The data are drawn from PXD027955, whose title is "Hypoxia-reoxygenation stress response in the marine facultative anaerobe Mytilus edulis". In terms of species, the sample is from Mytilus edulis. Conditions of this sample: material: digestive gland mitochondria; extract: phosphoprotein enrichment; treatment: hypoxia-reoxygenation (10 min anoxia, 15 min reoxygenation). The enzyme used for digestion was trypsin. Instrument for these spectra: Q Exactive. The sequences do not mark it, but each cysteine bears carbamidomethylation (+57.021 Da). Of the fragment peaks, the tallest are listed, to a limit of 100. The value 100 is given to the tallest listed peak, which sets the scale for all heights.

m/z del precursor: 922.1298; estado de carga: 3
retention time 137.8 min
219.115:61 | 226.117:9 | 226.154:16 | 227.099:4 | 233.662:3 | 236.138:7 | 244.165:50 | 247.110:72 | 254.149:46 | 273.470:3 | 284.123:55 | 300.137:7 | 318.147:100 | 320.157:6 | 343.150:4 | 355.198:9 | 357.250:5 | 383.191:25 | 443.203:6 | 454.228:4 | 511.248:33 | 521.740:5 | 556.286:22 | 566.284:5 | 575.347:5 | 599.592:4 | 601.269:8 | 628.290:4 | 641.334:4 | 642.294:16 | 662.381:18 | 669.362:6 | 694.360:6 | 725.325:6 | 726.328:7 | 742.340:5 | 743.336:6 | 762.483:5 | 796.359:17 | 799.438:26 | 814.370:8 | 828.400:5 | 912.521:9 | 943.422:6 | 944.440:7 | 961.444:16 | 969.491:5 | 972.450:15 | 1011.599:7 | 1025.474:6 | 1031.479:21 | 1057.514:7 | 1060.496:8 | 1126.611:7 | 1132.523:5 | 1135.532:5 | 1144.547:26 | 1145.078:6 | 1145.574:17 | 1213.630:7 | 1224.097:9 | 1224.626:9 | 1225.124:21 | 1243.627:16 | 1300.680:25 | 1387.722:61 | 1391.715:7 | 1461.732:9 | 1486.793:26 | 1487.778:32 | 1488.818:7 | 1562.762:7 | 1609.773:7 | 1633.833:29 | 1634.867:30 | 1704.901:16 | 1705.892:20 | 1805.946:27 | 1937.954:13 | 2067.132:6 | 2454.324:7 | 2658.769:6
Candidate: M(+15.99)VAPADVQMTAFVSSSDVLHSFALPK (99%)
PTMs: oxidation on M1
Calculated mass: 2763.3612 Da
Matched intensity: 63%
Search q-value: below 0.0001
Order not shown by the fragments: M1-V2, P4-D6, V7-Q8, F22-A23, P25-K26
Assignments:
- b3, 318.147
- b2, 247.110
- a2, 219.115
- y13, 1387.722
- internal PAD, 284.123
- y2, 244.165
- b3-CH4SO, 254.149
- internal PADVQ, 511.248
- y15, 1633.833
- y17, 1805.946
- y14, 1486.793
- y7, 799.438
- internal PADV, 383.191
- y12, 1300.680
- y16 iso1, 1705.892
- y6, 662.381
- internal PADVQM, 642.294
- y16, 1704.901
- y2-H2O, 226.154
- y8, 912.521
- y23(2+), 1224.097
- b10, 1060.496
- b6, 601.269
- y9, 1011.599
- b3-H2O, 300.137
- y10, 1126.611
- internal HSFA, 443.203
- internal TAF, 320.157
- y13(2+), 694.360
- y5, 575.347
- y3, 357.250
- b8, 828.400